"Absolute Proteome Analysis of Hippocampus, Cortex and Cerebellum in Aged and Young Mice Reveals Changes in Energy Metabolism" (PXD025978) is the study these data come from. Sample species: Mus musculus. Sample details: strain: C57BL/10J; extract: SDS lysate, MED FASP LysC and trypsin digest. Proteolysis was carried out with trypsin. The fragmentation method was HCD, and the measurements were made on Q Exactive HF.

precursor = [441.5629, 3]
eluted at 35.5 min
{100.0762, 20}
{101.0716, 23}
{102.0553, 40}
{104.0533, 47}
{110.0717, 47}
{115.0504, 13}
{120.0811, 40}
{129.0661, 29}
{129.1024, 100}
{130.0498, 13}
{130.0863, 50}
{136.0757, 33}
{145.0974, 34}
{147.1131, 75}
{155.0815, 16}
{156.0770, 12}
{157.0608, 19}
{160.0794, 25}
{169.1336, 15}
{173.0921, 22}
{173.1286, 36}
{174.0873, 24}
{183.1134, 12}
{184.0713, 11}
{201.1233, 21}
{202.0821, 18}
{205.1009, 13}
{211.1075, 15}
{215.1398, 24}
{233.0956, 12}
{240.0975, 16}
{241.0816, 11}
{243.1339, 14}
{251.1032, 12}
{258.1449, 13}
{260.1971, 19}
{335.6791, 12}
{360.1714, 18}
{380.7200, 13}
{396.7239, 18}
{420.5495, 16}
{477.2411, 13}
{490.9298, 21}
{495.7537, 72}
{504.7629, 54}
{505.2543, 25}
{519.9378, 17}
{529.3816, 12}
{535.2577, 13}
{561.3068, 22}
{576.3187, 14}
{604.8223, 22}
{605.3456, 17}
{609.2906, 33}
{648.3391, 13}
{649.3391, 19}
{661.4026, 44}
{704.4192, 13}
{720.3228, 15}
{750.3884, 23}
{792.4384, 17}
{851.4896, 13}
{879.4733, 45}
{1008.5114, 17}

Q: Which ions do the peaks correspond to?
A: 147.1131: y1 +K; 661.4026: y6; 792.4384: y7 +M; 396.7239: y7++; 879.4733: y8 +S; 1008.5114: y9 +E; 504.7629: y9++; 561.3068: y10++ +L; 604.8223: y11++ +S; 202.0821: b2 +NS; 129.1024: y1-H2O; 130.0863: y1-NH3; 495.7537: y9-H2O++; 184.0713: b2-H2O; 174.0873: a2; 102.0553: imm(E); 104.0533: imm(M)

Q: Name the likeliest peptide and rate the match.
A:
#1 NSLESMGVRTTK: confident, 99%